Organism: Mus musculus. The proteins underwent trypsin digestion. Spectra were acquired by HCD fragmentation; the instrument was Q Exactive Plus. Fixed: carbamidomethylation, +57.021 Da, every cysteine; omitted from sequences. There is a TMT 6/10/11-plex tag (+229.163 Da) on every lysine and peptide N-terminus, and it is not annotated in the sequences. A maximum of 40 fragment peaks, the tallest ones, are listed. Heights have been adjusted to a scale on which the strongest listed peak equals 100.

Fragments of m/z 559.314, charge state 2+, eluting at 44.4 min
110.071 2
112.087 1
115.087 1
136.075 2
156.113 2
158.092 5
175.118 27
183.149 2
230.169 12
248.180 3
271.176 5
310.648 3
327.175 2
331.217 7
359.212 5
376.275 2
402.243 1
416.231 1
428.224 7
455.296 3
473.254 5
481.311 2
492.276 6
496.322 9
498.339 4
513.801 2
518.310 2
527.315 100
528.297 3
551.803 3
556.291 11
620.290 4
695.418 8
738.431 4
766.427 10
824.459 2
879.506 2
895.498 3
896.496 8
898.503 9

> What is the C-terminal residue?
Arginine, symbol R.

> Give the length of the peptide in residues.
Peptide length = 8 residues.

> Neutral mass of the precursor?
1116.613 Da, found by subtracting 1.00728 from the m/z and multiplying the difference by 2.

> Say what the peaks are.
175.118 is y1; 498.339 is y4; 359.212 is b1; 416.231 is b2; 473.254 is b3; 620.290 is b4; 158.092 is y1-17; 271.176 is y2-17; 481.311 is y4-17; 695.418 is y7-64; 556.291 is b4-64; 766.427 is b6-64; 879.506 is b7-64; 331.217 is a1; 527.315 is p-64^2; 112.087 is Imm-R-17; 230.169 is whole tag

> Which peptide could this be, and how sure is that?
EGGM(+15.99)PLLR [99%]

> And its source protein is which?
Protein zer-1 homolog (Zer1, Q80ZJ6), residues 737 to 744.

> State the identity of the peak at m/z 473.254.
The peak at m/z 473.254 comes from b3, that is, the first 3 residues (EGG), charge 1+.